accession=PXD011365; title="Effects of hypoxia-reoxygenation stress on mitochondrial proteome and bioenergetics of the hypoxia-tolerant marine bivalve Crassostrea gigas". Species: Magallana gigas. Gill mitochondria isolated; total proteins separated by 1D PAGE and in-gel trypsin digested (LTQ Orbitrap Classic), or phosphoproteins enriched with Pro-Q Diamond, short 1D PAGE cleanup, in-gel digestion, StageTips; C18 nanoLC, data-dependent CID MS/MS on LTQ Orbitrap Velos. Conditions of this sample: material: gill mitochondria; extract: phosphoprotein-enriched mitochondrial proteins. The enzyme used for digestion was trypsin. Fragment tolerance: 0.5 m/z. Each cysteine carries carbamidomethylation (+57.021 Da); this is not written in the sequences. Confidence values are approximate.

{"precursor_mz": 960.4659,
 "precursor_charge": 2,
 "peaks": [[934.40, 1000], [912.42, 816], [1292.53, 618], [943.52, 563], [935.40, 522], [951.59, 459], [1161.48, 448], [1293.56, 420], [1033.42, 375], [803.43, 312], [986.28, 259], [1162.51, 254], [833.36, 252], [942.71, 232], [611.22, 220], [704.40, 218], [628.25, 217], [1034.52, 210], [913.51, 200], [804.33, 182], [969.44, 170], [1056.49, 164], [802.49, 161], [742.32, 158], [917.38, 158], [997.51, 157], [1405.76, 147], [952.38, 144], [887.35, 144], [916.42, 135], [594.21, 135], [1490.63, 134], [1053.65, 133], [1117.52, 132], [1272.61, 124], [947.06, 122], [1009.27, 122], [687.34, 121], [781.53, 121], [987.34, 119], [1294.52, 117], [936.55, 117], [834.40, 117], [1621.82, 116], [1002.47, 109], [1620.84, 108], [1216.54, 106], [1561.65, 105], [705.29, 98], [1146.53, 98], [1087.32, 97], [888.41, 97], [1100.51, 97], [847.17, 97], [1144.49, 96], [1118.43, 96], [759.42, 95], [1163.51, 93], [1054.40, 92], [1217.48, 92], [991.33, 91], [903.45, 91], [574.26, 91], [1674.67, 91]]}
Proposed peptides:
1. NGQTNIMQVTECNAIVK - confident, 99%
Mods: only the fixed ones | Precursor error: -3.6 ppm | Bonds covered: 12 of 16 | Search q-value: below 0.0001 | Order taken from the database: G2-Q3, T4-N5, C12-N13, V16-K17
Fragment annotation: 611.22 (b6-17), 628.25 (b6), 704.40 (y6), 705.29 (y6 13C), 742.32 (b7-17), 759.42 (b7), 833.36 (y7), 834.40 (y7 13C), 887.35 (b8), 888.41 (b8 13C), 903.45 (y16^2+), 916.42 (y8-18), 917.38 (y8-17), 934.40 (y8), 935.40 (y8 13C), 951.59 (p-18^2+), 969.44 (b9-17), 986.28 (b9), 987.34 (b9 13C), 1033.42 (y9), 1034.52 (y9 13C), 1087.32 (b10), 1144.49 (y10-17), 1161.48 (y10), 1162.51 (y10 13C), 1216.54 (b11), 1217.48 (b11 13C), 1292.53 (y11), 1293.56 (y11 13C), 1405.76 (y12), 1490.63 (b13), 1561.65 (b14), 1620.84 (y14), 1621.82 (y14 13C), 1674.67 (b15)